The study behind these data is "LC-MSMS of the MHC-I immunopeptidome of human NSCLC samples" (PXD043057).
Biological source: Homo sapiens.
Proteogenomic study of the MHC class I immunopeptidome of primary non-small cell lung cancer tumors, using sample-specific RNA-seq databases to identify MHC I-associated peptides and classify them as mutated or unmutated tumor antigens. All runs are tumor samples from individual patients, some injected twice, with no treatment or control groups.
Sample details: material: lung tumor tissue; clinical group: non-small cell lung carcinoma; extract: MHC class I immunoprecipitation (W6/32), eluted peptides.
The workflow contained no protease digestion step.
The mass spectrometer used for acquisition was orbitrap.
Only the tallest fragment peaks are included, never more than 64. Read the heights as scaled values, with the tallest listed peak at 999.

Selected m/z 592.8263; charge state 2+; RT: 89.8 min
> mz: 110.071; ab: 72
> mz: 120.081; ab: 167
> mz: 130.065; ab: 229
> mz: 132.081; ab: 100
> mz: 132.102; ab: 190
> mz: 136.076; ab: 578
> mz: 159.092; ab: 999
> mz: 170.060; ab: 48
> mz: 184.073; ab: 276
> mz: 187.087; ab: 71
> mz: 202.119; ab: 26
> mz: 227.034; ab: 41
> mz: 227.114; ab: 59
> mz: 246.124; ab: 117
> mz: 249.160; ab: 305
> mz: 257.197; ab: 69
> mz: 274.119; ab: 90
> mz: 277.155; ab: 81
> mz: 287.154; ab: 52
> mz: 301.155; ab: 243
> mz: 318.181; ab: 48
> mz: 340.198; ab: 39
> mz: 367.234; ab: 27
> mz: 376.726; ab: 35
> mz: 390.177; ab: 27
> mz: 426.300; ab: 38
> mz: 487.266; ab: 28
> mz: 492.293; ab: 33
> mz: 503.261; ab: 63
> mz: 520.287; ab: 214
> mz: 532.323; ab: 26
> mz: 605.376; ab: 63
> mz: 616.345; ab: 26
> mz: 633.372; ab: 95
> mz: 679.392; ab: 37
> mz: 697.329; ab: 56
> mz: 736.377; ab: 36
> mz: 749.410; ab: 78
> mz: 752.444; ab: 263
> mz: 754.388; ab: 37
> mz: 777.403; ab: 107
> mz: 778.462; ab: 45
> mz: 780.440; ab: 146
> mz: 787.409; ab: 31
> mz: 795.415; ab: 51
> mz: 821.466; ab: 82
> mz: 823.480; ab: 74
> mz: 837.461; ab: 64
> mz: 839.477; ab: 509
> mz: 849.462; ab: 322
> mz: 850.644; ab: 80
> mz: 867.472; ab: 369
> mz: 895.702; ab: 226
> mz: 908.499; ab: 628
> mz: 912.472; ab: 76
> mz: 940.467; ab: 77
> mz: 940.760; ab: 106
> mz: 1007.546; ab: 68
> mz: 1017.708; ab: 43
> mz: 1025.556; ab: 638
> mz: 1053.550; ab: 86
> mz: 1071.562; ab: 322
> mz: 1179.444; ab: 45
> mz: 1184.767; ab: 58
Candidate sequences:
- LYSRLFSWL - 0.99
PTMs: none; Monoisotopic mass: 1183.6390 Da; Error: -0.8 ppm; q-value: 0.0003; Protein: Unconventional myosin-Ib (MYO1B, O43795); Location: 356-364; Species: Homo sapiens; Measured neutral mass: 1183.638 Da
Explained peaks:
120.081,Imm-F
132.102,y1
136.076,Imm-Y
159.092,Imm-W
246.124,int SW-CO
249.160,a2
274.119,int SW
277.155,b2
318.181,y2
492.293,a4
503.261,b4-NH3
520.287,b4
605.376,a5
616.345,b5-NH3
633.372,b5
752.444,a6
780.440,b6
821.466,y6
839.477,a7
849.462,b7-H2O
867.472,b7
908.499,y7
1025.556,a8
1053.550,b8
1071.562,y8